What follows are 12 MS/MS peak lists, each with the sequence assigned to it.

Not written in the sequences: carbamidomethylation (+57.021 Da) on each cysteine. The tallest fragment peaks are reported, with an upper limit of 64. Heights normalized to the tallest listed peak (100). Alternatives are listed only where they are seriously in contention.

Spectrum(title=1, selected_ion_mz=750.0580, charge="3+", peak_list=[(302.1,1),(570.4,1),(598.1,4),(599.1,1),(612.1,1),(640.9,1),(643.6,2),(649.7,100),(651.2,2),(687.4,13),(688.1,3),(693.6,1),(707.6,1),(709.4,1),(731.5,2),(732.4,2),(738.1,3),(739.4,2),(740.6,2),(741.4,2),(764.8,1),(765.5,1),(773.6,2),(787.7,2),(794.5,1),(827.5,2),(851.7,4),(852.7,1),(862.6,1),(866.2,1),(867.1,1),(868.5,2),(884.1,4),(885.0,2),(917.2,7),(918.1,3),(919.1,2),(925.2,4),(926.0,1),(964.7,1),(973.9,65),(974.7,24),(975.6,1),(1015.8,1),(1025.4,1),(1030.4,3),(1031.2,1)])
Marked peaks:
y(17)^3+: 649.7
y(18)^3+: 687.4
y(13)^2+: 773.6
y(15)^2+: 851.7
y(16)^2+: 925.2
y(17)^2+: 973.9
y(18)^2+: 1030.4
What it could be:
* GMIPFGVQHGTFLTTEEKVR isolated at M+1 - almost certain, 98%
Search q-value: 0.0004

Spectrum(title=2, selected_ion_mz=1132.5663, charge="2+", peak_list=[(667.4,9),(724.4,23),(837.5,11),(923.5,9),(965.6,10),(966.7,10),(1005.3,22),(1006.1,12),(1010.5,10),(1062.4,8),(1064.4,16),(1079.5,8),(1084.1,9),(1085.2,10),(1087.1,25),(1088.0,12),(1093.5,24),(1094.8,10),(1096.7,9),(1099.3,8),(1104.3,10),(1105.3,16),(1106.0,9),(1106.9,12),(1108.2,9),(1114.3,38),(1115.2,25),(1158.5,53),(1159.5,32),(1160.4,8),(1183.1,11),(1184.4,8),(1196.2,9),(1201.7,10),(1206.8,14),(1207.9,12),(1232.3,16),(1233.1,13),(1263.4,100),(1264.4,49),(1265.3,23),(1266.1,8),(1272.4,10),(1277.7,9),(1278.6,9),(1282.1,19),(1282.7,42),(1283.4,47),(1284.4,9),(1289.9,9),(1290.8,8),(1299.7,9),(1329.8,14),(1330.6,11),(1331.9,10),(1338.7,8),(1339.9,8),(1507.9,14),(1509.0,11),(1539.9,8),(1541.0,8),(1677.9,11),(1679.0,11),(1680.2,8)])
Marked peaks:
y(5): 667.4
y(6): 724.4
y(7): 837.5
y(8): 965.6
y(9): 1093.5
y(21)^2+: 1096.7
y(10): 1206.8
y(10) isotope: 1207.9
y(11): 1277.7
y(11) isotope: 1278.6
y(13): 1507.9
y(13) isotope: 1509.0
b(16): 1539.9
b(16) isotope: 1541.0
y(15): 1677.9
y(15) isotope: 1679.0
What it could be:
* AGEAASVGLTEALQQLGFETDR isolated at M+1 - highly likely, 90%
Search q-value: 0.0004

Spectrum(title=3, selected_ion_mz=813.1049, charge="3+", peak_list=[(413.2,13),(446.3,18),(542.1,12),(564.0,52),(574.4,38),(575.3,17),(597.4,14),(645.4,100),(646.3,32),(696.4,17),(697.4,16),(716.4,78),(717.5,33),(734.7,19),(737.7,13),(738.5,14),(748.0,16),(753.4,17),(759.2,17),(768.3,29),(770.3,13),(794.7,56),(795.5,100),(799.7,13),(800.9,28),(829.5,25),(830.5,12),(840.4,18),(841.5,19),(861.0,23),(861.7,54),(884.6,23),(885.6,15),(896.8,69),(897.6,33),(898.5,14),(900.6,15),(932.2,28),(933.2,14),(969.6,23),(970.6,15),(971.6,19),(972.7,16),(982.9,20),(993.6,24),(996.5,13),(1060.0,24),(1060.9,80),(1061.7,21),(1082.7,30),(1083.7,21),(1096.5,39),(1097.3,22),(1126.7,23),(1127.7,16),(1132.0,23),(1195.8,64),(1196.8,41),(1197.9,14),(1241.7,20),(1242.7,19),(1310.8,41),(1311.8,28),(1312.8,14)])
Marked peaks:
y(4): 446.3
y(11)^2+: 564.0
y(5): 574.4
y(5) isotope: 575.3
y(6): 645.4
y(6) isotope: 646.3
b(7): 696.4
y(7): 716.4
y(7) isotope: 717.5
y(14)^2+: 734.7
y(15)^2+: 770.3
b(16)-H2O^2+: 795.5
y(8): 829.5
y(8) isotope: 830.5
b(17)^2+: 861.0
b(18)^2+: 896.8
y(9): 900.6
b(19)^2+: 932.2
b(10): 969.6
b(10) isotope: 970.6
b(21)^2+: 1060.9
b(11): 1082.7
b(11) isotope: 1083.7
b(22)^2+: 1096.5
y(11): 1126.7
y(11) isotope: 1127.7
b(23)^2+: 1132.0
b(12): 1195.8
b(12) isotope: 1196.8
y(12): 1241.7
y(12) isotope: 1242.7
b(13): 1310.8
b(13) isotope: 1311.8
What it could be:
* FGLPPALMAALIDPEALAAQEAAR isolated at M+1 - almost certain, 99%
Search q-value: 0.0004

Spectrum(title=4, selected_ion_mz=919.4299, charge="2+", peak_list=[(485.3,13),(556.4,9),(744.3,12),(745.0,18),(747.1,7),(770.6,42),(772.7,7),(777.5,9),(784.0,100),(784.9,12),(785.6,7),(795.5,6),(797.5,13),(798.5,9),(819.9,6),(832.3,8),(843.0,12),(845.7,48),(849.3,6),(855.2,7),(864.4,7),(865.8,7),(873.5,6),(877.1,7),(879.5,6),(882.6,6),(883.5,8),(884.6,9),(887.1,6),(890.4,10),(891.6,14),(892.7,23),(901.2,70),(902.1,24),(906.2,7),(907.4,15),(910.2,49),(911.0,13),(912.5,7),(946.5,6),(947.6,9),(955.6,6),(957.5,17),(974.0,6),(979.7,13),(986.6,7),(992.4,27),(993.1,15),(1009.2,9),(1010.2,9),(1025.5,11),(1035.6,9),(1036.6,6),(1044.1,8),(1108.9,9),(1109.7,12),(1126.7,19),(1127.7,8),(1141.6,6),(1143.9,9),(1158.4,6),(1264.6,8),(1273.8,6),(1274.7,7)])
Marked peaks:
y(3): 485.3
y(4): 556.4
y(6): 797.5
b(8)-H2O: 907.4
prec-H2O^2+: 910.2
y(7): 912.5
y(8): 1025.5
y(9)-NH3: 1109.7
y(9): 1126.7
y(9) isotope: 1127.7
b(11)-NH3: 1264.6
y(10): 1273.8
What it could be:
* QMGSCFTIDQLAYFR isolated at M+1 - almost certain, 99%
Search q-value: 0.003

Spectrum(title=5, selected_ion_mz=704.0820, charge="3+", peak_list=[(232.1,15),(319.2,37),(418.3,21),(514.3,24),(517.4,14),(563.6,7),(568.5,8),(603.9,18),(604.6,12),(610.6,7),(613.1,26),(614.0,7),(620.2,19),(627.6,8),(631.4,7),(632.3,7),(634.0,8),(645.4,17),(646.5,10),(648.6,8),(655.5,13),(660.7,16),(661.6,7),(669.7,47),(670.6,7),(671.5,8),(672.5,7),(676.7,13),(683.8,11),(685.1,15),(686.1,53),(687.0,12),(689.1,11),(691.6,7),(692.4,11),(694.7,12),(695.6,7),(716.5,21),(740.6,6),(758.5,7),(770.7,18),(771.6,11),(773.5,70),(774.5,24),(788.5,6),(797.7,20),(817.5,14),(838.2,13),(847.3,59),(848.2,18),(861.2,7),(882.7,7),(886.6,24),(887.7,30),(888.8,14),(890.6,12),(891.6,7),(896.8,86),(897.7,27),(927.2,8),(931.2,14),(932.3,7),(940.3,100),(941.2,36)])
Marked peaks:
y(2): 232.1
y(3): 319.2
y(4): 418.3
y(5): 517.4
b(13)-H2O^2+: 568.5
b(14)-H2O^2+: 603.9
b(14)^2+: 613.1
y(6): 645.4
b(15)^2+: 669.7
y(15)^2+: 686.1
b(16)-H2O^2+: 689.1
y(7): 716.5
b(8): 740.6
y(8): 773.5
y(8) isotope: 774.5
b(18)-H2O^2+: 788.5
b(18)^2+: 797.7
b(19)-H2O^2+: 838.2
b(19)^2+: 847.3
y(9): 886.6
b(20)-H2O^2+: 887.7
b(20)^2+: 896.8
b(21)-H2O^2+: 931.2
b(21)^2+: 940.3
What it could be:
* KAALVASVLGVGSALGAQVVSGR - highly likely, 90%
Precursor mass error: -1.3 ppm | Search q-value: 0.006

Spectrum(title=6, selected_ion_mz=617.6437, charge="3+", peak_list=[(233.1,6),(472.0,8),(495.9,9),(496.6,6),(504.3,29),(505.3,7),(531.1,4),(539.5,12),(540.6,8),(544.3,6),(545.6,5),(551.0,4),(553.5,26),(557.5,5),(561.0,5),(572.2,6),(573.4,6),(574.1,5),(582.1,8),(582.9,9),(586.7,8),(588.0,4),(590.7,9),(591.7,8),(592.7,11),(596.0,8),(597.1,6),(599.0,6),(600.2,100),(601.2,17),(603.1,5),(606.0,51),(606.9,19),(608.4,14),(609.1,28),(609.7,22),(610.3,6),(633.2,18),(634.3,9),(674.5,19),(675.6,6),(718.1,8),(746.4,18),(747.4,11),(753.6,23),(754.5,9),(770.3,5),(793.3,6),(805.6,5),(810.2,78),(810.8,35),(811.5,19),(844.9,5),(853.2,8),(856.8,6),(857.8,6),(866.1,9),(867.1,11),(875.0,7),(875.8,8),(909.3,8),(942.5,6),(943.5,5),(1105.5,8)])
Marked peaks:
b(2): 233.1
b(8)^2+: 472.0
y(4): 504.3
y(4) isotope: 505.3
b(9)^2+: 553.5
y(9)^2+: 600.2
b(10)^2+: 609.7
y(5): 633.2
y(5) isotope: 634.3
b(11)^2+: 674.5
y(11)^2+: 718.1
y(6): 746.4
y(6) isotope: 747.4
y(12)^2+: 753.6
y(13)^2+: 810.2
b(14)^2+: 853.2
y(14)^2+: 875.8
b(8): 942.5
b(8) isotope: 943.5
b(9): 1105.5
What it could be:
* TMIAVHW[Dioxidation]AYLEPM[Oxidation]LK - highly likely, 85%
Precursor mass error: -0.8 ppm | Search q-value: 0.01

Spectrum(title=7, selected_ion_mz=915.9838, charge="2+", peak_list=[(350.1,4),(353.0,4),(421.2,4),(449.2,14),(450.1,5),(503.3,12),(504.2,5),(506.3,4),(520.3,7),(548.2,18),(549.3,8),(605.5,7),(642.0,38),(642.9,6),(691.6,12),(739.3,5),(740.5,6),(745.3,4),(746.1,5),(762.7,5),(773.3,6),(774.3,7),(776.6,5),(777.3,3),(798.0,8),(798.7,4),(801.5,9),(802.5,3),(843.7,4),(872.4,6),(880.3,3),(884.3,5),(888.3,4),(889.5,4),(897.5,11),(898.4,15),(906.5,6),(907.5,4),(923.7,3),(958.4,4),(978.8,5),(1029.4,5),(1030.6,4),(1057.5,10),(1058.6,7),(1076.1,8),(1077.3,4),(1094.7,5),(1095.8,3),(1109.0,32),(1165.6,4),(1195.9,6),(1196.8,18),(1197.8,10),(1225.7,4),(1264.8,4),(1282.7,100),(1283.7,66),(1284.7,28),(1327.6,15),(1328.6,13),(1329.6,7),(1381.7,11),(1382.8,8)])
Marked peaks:
b(3): 350.1
a(4): 421.2
b(4) or y(4): 449.2
y(5): 506.3
b(5): 548.2
b(5) isotope: 549.3
y(6): 605.5
y(14)^2+: 642.0
y(15)^2+: 691.6
a(8): 745.3
b(8): 773.3
y(17)^2+: 776.6
y(8): 801.5
y(9): 872.4
prec-H2O^2+: 906.5
b(10): 958.4
b(11): 1029.4
b(11) isotope: 1030.6
y(11): 1057.5
y(11) isotope: 1058.6
b(13): 1225.7
y(14): 1282.7
y(14) isotope: 1283.7
y(15) or b(15): 1381.7
What it could be:
* FMAVVPGAGQAPVVGSTNK isolated at M+1 - almost certain, 99%
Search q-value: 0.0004

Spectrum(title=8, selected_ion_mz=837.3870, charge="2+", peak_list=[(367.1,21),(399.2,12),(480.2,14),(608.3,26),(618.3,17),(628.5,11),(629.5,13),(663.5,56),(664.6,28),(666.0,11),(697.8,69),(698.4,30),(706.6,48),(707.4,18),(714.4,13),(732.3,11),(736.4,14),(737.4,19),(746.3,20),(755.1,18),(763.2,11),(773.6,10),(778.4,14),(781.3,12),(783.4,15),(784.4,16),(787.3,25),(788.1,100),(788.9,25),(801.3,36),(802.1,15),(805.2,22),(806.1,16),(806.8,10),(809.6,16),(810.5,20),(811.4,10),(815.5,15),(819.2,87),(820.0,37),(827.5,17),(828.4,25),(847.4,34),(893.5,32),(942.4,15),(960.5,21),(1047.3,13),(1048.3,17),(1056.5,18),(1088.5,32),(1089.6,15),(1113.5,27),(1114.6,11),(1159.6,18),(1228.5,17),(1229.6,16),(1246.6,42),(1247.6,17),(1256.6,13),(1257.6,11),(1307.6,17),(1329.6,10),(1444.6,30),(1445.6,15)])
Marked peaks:
y(3): 367.1
y(4): 480.2
y(5): 608.3
b(6): 618.3
y(6): 707.4
b(7)-H2O: 763.2
y(7): 778.4
b(7): 781.3
prec-H2O^2+: 828.4
y(8): 893.5
b(10)-H2O: 1048.3
y(9): 1056.5
y(10): 1113.5
y(10) isotope: 1114.6
y(11): 1228.5
y(11) isotope: 1229.6
b(12): 1307.6
y(12): 1329.6
y(13): 1444.6
y(13) isotope: 1445.6
What it could be:
* TQDTDGYN[Deamidated]AVQIGYK - almost certain, 99%
Precursor mass error: +0.8 ppm | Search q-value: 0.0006

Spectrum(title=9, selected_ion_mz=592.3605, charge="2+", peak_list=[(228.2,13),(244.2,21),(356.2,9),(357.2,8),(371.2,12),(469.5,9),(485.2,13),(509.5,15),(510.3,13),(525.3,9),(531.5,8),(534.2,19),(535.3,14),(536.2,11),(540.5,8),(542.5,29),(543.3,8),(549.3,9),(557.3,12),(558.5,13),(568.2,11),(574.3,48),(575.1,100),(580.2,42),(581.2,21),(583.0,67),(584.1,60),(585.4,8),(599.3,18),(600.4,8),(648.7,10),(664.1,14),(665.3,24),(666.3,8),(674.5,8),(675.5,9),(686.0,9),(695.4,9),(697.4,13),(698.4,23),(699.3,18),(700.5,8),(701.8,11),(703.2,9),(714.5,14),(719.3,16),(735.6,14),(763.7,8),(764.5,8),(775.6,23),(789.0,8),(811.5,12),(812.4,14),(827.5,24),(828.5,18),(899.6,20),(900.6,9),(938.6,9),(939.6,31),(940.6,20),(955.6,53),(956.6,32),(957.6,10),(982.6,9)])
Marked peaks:
b(2): 228.2
y(2): 244.2
b(3): 356.2
y(3): 357.2
b(4) or y(8)-H2O^2+: 469.5
y(9)^2+: 542.5
prec-H2O^2+: 583.0
y(5): 599.3
y(5) isotope: 600.4
b(6)-H2O: 695.4
y(6)-NH3: 697.4
y(6): 714.5
y(7): 827.5
b(8): 939.6
b(8) isotope: 940.6
y(8): 955.6
y(8) isotope: 956.6
What it could be:
* VKQLDELLPK isolated at M+1 - almost certain, 99%
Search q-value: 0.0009

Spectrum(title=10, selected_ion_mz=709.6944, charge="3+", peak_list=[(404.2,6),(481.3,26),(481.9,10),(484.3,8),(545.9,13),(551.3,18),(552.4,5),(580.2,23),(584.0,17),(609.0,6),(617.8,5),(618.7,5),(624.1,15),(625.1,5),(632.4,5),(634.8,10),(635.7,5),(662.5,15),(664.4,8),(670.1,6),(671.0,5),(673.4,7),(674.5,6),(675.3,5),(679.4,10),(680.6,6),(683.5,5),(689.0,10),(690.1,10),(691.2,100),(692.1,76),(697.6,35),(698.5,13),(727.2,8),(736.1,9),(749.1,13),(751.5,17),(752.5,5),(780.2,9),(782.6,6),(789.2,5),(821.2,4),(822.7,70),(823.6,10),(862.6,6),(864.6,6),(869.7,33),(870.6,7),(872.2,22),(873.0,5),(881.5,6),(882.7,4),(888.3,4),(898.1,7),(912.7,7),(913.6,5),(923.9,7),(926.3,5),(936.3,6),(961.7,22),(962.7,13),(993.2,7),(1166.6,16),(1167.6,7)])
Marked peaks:
y(4): 404.2
b(5): 484.3
y(5): 551.3
y(5) isotope: 552.4
b(11)^2+: 584.0
y(12)^2+: 624.1
b(12)^2+: 632.4
y(6): 664.4
b(13)^2+: 689.0
y(14)^2+: 749.1
y(7): 751.5
y(7) isotope: 752.5
b(15)-H2O^2+: 780.2
b(15)^2+: 789.2
y(15)^2+: 822.7
b(16)^2+: 862.6
y(8): 864.6
y(16)^2+: 872.2
b(8): 881.5
b(17)^2+: 898.1
y(17)^2+: 936.3
y(9): 961.7
y(9) isotope: 962.7
y(18)^2+: 993.2
b(11): 1166.6
b(11) isotope: 1167.6
What it could be:
* AANQVFDLPGMPLSLFAASR, carrying a sodium ion in place of a proton (+21.982 Da) at an undetermined site - highly likely, 90%

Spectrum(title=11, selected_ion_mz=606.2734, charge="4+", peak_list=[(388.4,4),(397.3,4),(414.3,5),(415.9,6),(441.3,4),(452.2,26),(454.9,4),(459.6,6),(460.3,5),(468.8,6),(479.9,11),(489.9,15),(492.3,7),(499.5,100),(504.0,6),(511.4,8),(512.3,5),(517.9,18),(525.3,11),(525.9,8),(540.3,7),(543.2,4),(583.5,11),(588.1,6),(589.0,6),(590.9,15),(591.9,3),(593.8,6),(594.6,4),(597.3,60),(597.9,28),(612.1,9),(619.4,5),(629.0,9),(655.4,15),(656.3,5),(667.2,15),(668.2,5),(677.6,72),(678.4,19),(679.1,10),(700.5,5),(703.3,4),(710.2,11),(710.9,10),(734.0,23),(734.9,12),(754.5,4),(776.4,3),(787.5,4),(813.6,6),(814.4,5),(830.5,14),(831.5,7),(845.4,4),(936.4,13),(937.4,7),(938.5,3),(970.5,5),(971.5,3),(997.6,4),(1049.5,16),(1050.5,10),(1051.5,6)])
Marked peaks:
y(12)^3+: 452.2
y(4)-H2O: 499.5
y(9)^2+: 517.9
y(10)^2+: 583.5
y(11)^2+: 612.1
y(17)^3+: 667.2
y(12)^2+: 677.6
y(18)^3+: 710.2
y(13)^2+: 734.0
y(7): 830.5
y(7) isotope: 831.5
b(7)-H2O: 936.4
b(8)-H2O: 1049.5
b(8)-H2O isotope: 1050.5
What it could be:
* EYEDRTCIMGMGFPTDNQKK isolated at M+2 - almost certain, 98%
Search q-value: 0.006

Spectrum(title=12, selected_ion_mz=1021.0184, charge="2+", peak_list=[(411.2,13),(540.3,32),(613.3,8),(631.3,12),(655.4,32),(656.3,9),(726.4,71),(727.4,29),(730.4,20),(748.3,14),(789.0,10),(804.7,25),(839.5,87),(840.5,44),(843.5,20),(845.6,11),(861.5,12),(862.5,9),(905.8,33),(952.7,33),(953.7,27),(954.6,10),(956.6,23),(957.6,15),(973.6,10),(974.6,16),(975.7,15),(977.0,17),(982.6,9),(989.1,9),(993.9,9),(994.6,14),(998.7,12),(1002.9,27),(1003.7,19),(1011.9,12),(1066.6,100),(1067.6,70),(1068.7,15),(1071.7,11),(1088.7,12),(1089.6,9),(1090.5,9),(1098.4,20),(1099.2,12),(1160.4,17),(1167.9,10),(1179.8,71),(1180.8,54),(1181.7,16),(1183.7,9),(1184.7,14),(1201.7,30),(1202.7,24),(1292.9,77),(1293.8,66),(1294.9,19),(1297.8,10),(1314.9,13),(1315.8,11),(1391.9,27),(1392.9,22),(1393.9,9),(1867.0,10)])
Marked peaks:
y(3): 411.2
y(4): 540.3
b(6)-H2O: 631.3
y(5): 655.4
y(5) isotope: 656.3
y(6): 726.4
y(6) isotope: 727.4
b(7)-H2O: 730.4
b(7): 748.3
y(14)^2+: 804.7
y(7): 839.5
y(7) isotope: 840.5
b(8)-H2O: 843.5
b(8): 861.5
y(16)^2+: 905.8
y(8): 952.7
b(9)-H2O: 956.6
b(9)-H2O isotope: 957.6
b(9): 974.6
prec-H2O^2+: 1011.9
y(9): 1066.6
y(9) isotope: 1067.6
b(10)-NH3: 1071.7
b(10): 1088.7
b(10) isotope: 1089.6
y(10): 1179.8
y(10) isotope: 1180.8
b(11)-H2O: 1183.7
b(11)-NH3: 1184.7
b(11): 1201.7
b(11) isotope: 1202.7
y(11): 1292.9
y(11) isotope: 1293.8
b(12)-NH3: 1297.8
b(12): 1314.9
b(12) isotope: 1315.8
y(12): 1391.9
y(12) isotope: 1392.9
What it could be:
* TESDSEVLLNILADEVHR isolated at M+1 - almost certain, 98%
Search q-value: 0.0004

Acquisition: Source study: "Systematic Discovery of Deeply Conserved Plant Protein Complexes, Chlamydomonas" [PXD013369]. Derived from Chlamydomonas reinhardtii. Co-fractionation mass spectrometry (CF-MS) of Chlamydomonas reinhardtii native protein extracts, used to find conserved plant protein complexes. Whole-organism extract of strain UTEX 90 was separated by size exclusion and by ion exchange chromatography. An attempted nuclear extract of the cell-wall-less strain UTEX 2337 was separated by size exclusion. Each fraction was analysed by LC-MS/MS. Native lysis (liquid N2 grinding, freeze-thaw, NP40 buffer, sonication) or CelLytic PN nuclear extraction; SEC (BioSep-SEC-s4000) or mixed-bed ion exchange (PolyWAX-PolyWAX-PolyCAT); trypsin digestion (SP3 or in solution); C18 desalting; 75 min topspeed CID LC-MS/MS on Orbitrap Fusion or Fusion Lumos. The proteins had been digested by trypsin. MS2 resolution: low (0.5 m/z tolerance).